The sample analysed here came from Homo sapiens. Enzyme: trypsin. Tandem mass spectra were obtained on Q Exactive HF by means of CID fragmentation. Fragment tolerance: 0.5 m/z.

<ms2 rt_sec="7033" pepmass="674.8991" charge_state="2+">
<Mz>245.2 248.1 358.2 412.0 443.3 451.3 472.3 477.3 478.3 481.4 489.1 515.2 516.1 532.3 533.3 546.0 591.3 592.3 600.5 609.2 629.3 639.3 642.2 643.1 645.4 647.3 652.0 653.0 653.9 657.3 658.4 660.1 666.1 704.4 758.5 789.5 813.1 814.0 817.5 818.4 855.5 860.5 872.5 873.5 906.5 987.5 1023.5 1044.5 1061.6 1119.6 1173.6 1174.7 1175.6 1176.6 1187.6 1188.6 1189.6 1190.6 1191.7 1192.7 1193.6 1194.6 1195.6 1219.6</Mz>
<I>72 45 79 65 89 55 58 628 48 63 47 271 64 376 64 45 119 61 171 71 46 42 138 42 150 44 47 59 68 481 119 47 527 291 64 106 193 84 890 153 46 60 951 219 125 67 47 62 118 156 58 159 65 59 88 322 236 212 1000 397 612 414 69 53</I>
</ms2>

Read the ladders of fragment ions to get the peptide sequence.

The precursor appears at m/z 674.8991 with charge 2+; its neutral mass is 1347.784 Da.

y ions in order from the C-terminus, measured from water plus a proton (19.018):
y? 532.3: +513.3 = a gap of unknown composition
y? 645.4: +113.1 = L/I
y? 758.5: +113.1 = L/I
y? 872.5: +114.0 = N
y? 987.5: +115.0 = D
MH+ minus the last y ion: 361.3 = G with the terminal +304.21

The b ions, taken from the N-terminus, build up from a proton (1.007):
b2 477.3: +476.3 = perhaps A + T, or D + G, after taking off the terminal +304.21 (order unknown)
b3 591.3: +114.0 = N
b4 704.4: +113.1 = L/I
b5 817.5: +113.1 = L/I
b7 1061.6: +244.1 = perhaps D + E, or F + P, or L/I + M, or M(+15.99) + P (order unknown)
b8 1174.7: +113.1 = L/I
The last b ion falls 156.1 short of MH+ minus water, which corresponds to R

So far the sequence reads (tmtpro)-GDNLL[244.1]LR, with masses in place of the unread parts. Mass does not tell L from I, so L stands for either.

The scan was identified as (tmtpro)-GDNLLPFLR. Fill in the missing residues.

244.1: PF, 244.121 by calculation
Its calculated mass is 1347.784 Da, and the precursor gives 1347.784.

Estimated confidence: 99%
Annotation: b2 477.3 | b2 M+1 478.3 | y4-NH3 515.2 | y4-NH3 M+1 516.1 | y4 532.3 | y4 M+1 533.3 | b3 591.3 | b3 M+1 592.3 | y5 645.4 | precursor-H2O++ 666.1 | b4 704.4 | y6 758.5 | a5 789.5 | b5 817.5 | b5 M+1 818.4 | y7-NH3 855.5 | y7 872.5 | y7 M+1 873.5 | y8 987.5 | b7-NH3 1044.5 | b7 1061.6 | b8 1174.7 | b8 M+1 1175.6